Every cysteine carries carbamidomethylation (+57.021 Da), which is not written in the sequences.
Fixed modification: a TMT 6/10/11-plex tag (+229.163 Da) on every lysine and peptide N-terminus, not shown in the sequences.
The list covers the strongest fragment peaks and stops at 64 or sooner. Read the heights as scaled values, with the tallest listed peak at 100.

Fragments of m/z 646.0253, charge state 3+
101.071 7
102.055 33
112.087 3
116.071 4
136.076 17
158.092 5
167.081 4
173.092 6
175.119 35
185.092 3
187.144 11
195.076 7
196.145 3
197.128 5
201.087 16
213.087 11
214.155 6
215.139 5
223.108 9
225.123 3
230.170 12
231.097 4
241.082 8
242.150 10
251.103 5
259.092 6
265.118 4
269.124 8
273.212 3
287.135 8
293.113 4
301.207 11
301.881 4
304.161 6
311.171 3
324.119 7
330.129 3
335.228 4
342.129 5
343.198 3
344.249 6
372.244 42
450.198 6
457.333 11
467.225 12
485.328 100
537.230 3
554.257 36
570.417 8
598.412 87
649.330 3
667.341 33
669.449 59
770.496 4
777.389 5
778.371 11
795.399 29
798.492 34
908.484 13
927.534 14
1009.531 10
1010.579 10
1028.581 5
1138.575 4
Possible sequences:
1. AALIAEETLQLSYER | almost certain, 99%
Monoisotopic mass: 1935.0516 Da
Mass error: +1.3 ppm
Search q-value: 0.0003
From protein: Titin (Ttn, A2ASS6)
Species: Mus musculus
Precursor neutral mass: 1935.054 Da
Order not shown by the fragments: none
Identified fragments: b3 485.328 | b4 598.412 | b5 669.449 | b2 372.244 | y4 554.257 | y1 175.119 | b6 798.492 | Imm-E 102.055 | y5 667.341 | y6 795.399 | Imm-Y 136.076 | internal AE 201.087 | b7 927.534 | y7 908.484 | cleaved tag 230.170 | y3 467.225 | y6-NH3 778.371 | b1 301.207 | internal ET-H2O 213.087 | internal TL-CO 187.144 | a3 457.333 | y8 1009.531 | internal LQ 242.150 | b8-H2O 1010.579 | internal SY-CO 223.108 | internal EE-H2O 241.082 | y2-NH3 287.135 | a4 570.417 | Imm-Q 101.071 | a2 344.249 | internal EE 259.092 | y2 304.161 | y3-NH3 450.198 | internal LQ-CO 214.155 | internal AE-CO 173.092 | internal TL-H2O 197.128 | y6-H2O 777.389 | y1-NH3 158.092 | b8 1028.581 | internal SY 251.103 | internal TL 215.139 | y9 1138.575 | a6 770.496 | internal YE 293.113 | internal ET 231.097 | internal YE-CO 265.118 | a1 273.212 | y4-NH3 537.230 | internal TLQ 343.198 | internal AEE 330.129 | Imm-R-NH3 112.087 | y5-H2O 649.330

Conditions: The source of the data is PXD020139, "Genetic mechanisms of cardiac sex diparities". This sample is of Mus musculus origin. Sample details: material: heart; mixed conditions: sexes and strains or genotypes in one TMT set; fraction: 3. The proteins had been digested by trypsin. Instrument: Q Exactive HF (fragmentation by HCD).